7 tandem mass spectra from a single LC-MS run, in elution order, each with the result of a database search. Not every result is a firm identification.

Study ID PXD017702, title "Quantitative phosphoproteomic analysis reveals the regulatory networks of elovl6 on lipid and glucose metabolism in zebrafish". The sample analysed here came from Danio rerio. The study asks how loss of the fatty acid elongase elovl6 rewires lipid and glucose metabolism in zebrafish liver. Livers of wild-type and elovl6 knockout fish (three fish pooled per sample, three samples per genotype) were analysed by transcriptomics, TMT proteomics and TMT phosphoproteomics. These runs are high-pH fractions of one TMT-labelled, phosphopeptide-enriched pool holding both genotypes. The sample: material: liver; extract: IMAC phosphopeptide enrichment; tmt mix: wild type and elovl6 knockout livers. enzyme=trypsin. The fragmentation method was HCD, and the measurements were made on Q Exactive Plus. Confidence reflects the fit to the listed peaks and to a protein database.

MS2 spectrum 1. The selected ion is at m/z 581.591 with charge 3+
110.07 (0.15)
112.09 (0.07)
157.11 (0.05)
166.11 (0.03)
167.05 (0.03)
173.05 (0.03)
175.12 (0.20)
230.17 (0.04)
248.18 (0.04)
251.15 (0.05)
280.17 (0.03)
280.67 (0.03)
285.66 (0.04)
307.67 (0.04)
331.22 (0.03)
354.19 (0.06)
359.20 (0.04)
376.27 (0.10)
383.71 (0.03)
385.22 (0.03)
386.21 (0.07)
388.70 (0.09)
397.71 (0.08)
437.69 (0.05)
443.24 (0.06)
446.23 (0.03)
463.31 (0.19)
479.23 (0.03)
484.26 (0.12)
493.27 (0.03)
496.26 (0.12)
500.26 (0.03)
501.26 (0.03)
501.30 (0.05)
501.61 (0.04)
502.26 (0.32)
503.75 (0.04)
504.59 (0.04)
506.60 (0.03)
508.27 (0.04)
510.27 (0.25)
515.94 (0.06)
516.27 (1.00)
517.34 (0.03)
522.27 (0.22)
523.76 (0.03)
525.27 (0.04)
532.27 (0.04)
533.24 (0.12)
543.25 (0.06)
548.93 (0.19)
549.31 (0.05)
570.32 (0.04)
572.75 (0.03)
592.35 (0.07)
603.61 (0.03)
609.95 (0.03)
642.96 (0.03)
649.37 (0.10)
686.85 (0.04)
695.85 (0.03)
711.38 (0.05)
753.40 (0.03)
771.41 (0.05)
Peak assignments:
| m/z | ion |
|---|---|
| 175.12 | y_1 |
| 548.93 | p-H3PO4+++ |
| 110.07 | H immonium |
| 112.09 | R-NH3 immonium |
| 386.21 | y_6++ |
| 354.19 | b_4-H3PO4++ |
| 437.69 | b_5-H3PO4++ |
| 157.11 | y_1-H2O |
| 251.15 | b_2++ |
| 501.30 | b_2 |
| 771.41 | y_6 |
| 285.66 | b_3-H3PO4++ |
| 230.17 | tag ion |
| 570.32 | b_3-H3PO4 |
| 280.17 | y_4++ |
| 331.22 | y_2 |
| 166.11 | y_2++ |
| 753.40 | y_6-H2O |
| 385.22 | int VER |
| 572.75 | y_9-H3PO4++ |
Top candidate: (tmt)-RDS(ph)HS(ph)PDVERR, confident
Share of listed intensity explained: 25%

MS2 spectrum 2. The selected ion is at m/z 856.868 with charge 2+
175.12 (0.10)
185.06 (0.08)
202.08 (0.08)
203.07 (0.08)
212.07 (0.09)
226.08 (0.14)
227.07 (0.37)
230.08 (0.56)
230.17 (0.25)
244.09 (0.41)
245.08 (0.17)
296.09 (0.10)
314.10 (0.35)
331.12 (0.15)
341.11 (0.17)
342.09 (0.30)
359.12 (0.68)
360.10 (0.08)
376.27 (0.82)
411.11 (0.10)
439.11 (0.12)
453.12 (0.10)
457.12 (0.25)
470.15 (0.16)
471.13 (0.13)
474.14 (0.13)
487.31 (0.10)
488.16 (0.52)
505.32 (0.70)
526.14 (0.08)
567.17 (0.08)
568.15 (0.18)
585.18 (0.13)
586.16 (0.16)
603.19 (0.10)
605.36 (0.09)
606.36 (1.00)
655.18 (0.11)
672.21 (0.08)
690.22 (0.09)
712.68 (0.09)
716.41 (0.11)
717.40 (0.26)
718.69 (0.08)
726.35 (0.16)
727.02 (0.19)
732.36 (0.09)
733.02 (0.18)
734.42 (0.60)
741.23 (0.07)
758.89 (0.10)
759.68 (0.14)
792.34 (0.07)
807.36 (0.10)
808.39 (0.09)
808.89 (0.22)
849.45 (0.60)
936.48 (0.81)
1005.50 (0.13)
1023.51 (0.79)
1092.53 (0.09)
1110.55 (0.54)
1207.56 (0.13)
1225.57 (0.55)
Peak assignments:
| m/z | ion |
|---|---|
| 606.36 | y_3 |
| 376.27 | y_1 |
| 936.48 | y_6 |
| 1023.51 | y_7 |
| 505.32 | y_2 |
| 359.12 | b_3 |
| 849.45 | y_5 |
| 734.42 | y_4 |
| 230.08 | int DN |
| 1225.57 | y_9 |
| 1110.55 | y_8 |
| 488.16 | b_4 |
| 244.09 | int NE |
| 227.07 | b_2-H2O |
| 342.09 | b_3-NH3 |
| 717.40 | y_4-NH3 |
| 230.17 | tag ion |
| 245.08 | b_2 |
| 341.11 | b_3-H2O |
| 586.16 | b_5-NH3 |
| 470.15 | b_4-H2O |
| 331.12 | a_3 |
| 226.08 | int NE-H2O |
| 474.14 | int DNED |
| 1005.50 | y_7-H2O |
| 1207.56 | y_9-H2O |
| 471.13 | b_4-NH3 |
| 585.18 | b_5-H2O |
| 716.41 | y_4-H2O |
| 487.31 | y_2-H2O |
| 603.19 | b_5 |
| 1092.53 | y_8-H2O |
| 690.22 | b_6 |
| 202.08 | int DN-CO |
| 672.21 | b_6-H2O |
| 185.06 | int DS-H2O |
| 203.07 | int DS |
| 792.34 | y_12++ |
Top candidate: (ac)-SDNEDSSSDQTEK(tmt), confident
Share of listed intensity explained: 79%

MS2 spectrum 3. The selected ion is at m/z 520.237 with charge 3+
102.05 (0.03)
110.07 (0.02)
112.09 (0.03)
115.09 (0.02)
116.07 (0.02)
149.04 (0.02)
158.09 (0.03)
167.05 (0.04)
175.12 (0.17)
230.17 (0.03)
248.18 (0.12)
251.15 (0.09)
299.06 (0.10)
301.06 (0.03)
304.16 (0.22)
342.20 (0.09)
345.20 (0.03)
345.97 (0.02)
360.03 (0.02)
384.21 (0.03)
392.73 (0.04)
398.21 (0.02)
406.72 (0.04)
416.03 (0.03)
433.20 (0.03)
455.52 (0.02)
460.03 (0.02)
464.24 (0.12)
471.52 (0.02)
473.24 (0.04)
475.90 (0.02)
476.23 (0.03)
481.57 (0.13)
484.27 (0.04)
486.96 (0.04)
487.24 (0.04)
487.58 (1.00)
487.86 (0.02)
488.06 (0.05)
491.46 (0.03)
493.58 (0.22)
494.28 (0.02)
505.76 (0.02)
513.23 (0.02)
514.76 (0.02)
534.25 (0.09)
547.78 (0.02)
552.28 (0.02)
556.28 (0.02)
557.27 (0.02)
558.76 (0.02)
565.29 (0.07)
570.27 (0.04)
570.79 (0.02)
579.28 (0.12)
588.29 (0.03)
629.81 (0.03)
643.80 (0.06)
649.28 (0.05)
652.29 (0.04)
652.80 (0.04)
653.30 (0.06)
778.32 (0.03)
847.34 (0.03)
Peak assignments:
| m/z | ion |
|---|---|
| 487.58 | p-H3PO4+++ |
| 304.16 | y_2 |
| 175.12 | y_1 |
| 579.28 | b_8-H3PO4++ |
| 464.24 | b_6-H3PO4++ |
| 342.20 | b_4-H3PO4++ |
| 534.25 | y_4 |
| 251.15 | b_2++ |
| 643.80 | b_9-H3PO4++ |
| 649.28 | y_5 |
| 406.72 | b_5-H3PO4++ |
| 484.27 | b_2-NH3 |
| 112.09 | R-NH3 immonium |
| 158.09 | y_1-NH3 |
| 102.05 | E immonium |
| 345.20 | b_1 |
| 778.32 | y_6 |
| 230.17 | tag ion |
| 433.20 | y_3 |
| 847.34 | y_7-H3PO4 |
| 558.76 | y_9-H3PO4++ |
| 513.23 | b_6++ |
| 514.76 | b_7-H3PO4++ |
Top candidate: (tmt)-DRLS(ph)EDTEER, confident
Share of listed intensity explained: 60%

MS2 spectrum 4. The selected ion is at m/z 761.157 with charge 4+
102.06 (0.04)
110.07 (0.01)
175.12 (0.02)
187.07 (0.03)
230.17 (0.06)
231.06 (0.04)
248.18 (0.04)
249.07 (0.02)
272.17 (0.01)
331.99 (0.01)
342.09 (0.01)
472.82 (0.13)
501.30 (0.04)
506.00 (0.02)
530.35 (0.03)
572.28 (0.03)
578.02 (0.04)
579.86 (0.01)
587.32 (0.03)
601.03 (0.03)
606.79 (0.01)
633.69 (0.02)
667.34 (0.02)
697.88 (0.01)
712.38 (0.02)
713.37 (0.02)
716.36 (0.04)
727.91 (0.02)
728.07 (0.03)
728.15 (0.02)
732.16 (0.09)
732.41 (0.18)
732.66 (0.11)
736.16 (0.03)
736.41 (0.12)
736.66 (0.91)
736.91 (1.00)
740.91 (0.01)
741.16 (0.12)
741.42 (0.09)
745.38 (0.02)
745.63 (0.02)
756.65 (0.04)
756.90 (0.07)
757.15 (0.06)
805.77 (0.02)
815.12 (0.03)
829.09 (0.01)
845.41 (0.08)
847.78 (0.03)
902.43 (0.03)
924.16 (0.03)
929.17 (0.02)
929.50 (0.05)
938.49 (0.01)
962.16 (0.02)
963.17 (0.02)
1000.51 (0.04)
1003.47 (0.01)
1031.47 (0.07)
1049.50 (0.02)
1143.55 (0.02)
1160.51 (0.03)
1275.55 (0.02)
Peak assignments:
| m/z | ion |
|---|---|
| 736.91 | p-H3PO4++++ isotope |
| 736.66 | p-H3PO4++++ |
| 472.82 | y_5++ |
| 756.90 | p-NH3++++ |
| 230.17 | tag ion |
| 757.15 | p-NH3++++ isotope |
| 501.30 | b_2 |
| 756.65 | p-H2O++++ |
| 1000.51 | b_14-H3PO4++ |
| 578.02 | y_10+++ |
| 102.06 | E immonium |
| 572.28 | b_8++ |
| 847.78 | y_17+++ |
| 530.35 | y_3 |
| 1143.55 | b_8 |
| 506.00 | y_8+++ |
| 633.69 | y_11+++ |
| 1049.50 | b_14++ |
| 579.86 | y_7++ |
| 606.79 | b_9-H3PO4++ |
Top candidate: (tmt)-RDPTQNSDS(ph)SEK(tmt)VDGK(tmt)PGK(tmt), likely / (tmt)-RDPTQNSDSS(ph)EK(tmt)VDGK(tmt)PGK(tmt), unlikely
Too few site-determining ions to place the modification firmly.

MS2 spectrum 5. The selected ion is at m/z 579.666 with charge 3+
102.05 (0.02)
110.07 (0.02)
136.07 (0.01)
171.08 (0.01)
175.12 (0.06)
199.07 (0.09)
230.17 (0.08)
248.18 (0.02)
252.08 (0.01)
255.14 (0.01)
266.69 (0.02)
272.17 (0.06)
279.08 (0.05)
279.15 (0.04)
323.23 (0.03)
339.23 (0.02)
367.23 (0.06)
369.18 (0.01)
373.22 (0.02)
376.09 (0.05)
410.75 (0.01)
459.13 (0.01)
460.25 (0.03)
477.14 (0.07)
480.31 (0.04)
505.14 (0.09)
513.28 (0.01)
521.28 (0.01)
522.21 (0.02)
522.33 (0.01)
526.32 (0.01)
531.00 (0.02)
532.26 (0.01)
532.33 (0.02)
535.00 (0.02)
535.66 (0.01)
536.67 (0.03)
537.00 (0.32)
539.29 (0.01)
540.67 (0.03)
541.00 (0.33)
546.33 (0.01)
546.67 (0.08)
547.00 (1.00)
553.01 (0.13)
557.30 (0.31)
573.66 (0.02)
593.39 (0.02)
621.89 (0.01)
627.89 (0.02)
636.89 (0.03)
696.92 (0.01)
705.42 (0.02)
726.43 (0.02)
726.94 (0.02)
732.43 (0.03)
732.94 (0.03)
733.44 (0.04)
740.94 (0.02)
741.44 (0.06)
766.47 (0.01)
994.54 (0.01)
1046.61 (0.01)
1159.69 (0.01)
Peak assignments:
| m/z | ion |
|---|---|
| 547.00 | p-H3PO4+++ |
| 230.17 | tag ion |
| 367.23 | b_1 |
| 175.12 | y_1 |
| 480.31 | b_2 |
| 323.23 | y_3++ |
| 636.89 | y_10-H3PO4++ |
| 593.39 | b_3 |
| 110.07 | H immonium |
| 266.69 | y_2++ |
| 339.23 | a_1 |
| 573.66 | p-H2O+++ |
| 1159.69 | y_9-H3PO4 |
| 994.54 | b_8-H3PO4 |
| 1046.61 | y_8-H3PO4 |
| 410.75 | b_6-H3PO4++ |
Top candidate: (tmt)-HIIS(ph)GTSSIK(tmt)R, possible / (tmt)-HIISGT(ph)SSIK(tmt)R, possible / (tmt)-HIISGTSS(ph)IK(tmt)R, unlikely / (tmt)-HIISGTS(ph)SIK(tmt)R, unlikely
Too few site-determining ions to place the modification firmly.

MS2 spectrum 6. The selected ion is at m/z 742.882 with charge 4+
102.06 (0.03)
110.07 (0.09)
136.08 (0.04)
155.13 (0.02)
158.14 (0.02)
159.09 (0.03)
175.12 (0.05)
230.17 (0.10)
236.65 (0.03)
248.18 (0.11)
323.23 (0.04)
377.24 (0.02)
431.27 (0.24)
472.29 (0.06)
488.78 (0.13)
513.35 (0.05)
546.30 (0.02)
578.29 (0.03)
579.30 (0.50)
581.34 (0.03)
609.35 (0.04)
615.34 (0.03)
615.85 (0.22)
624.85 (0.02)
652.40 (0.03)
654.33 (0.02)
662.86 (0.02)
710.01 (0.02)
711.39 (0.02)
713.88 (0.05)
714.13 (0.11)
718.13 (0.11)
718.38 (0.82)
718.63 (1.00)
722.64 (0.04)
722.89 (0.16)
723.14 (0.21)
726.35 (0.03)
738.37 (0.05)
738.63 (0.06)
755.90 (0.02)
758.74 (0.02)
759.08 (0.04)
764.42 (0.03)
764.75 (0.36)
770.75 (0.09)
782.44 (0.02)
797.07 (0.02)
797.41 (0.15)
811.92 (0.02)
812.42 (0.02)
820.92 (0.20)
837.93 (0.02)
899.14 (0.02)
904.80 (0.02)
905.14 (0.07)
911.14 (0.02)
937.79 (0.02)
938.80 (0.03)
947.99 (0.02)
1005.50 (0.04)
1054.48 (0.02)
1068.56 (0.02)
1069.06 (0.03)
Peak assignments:
| m/z | ion |
|---|---|
| 718.63 | p-H3PO4++++ isotope |
| 718.38 | p-H3PO4++++ |
| 579.30 | b_3 |
| 431.27 | y_5++ |
| 615.85 | b_7-H3PO4++ |
| 820.92 | y_12++ |
| 797.41 | y_16+++ |
| 488.78 | y_6++ |
| 230.17 | tag ion |
| 110.07 | H immonium |
| 738.63 | p-NH3++++ |
| 175.12 | y_1 |
| 738.37 | p-H2O++++ |
| 1005.50 | b_14-H3PO4++ |
| 323.23 | y_3++ |
| 581.34 | b_6++ |
| 102.06 | E immonium |
| 377.24 | b_1 |
| 1054.48 | b_14++ |
| 546.30 | y_7++ |
| 812.42 | y_12-H2O++ isotope |
| 947.99 | b_13-H3PO4++ |
| 782.44 | b_10-H3PO4++ |
| 654.33 | y_9++ |
| 811.92 | y_12-H2O++ |
Top candidate: (tmt)-FSDPQK(tmt)S(ph)PVHSEDDSELK(tmt)R, confident
Share of listed intensity explained: 65%

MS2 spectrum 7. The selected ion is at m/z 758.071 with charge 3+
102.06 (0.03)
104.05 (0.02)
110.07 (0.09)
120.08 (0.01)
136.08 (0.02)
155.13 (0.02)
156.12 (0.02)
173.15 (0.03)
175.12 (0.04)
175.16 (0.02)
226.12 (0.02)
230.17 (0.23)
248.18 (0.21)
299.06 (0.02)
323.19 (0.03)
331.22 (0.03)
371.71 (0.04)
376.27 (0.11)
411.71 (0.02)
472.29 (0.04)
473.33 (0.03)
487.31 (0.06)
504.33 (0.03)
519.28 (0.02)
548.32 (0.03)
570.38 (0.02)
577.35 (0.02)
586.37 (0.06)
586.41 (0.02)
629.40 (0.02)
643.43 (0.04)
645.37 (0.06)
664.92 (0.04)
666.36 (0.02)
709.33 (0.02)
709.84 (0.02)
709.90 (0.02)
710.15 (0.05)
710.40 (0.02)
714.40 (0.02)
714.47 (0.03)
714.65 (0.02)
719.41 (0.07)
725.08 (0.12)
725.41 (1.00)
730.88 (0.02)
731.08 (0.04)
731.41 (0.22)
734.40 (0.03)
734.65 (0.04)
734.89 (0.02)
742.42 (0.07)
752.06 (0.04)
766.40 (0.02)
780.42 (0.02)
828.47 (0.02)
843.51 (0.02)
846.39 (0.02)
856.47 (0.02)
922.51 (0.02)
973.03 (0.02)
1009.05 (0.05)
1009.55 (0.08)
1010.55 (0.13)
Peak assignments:
| m/z | ion |
|---|---|
| 725.41 | p-H3PO4+++ |
| 230.17 | tag ion |
| 376.27 | y_1 |
| 664.92 | y_9++ |
| 752.06 | p-H2O+++ |
| 643.43 | y_4 |
| 102.06 | E immonium |
| 714.47 | y_5 |
| 331.22 | b_1 |
| 226.12 | int AGP |
| 730.88 | b_12-H3PO4++ |
| 846.39 | b_8-H3PO4 |
| 104.05 | M immonium |
| 629.40 | y_8++ |
| 922.51 | y_16-H3PO4++ |
| 666.36 | b_11-H3PO4++ |
| 519.28 | b_3 |
| 828.47 | y_14-H3PO4++ |
| 766.40 | b_13-H3PO4++ |
| 586.41 | y_3 |
| 843.51 | y_6 |
Top candidate: (tmt)-TGMGS(ph)GGSAGK(tmt)EAGPLK(tmt), possible / (tmt)-TGMGSGGS(ph)AGK(tmt)EAGPLK(tmt), possible
Too few site-determining ions to place the modification firmly.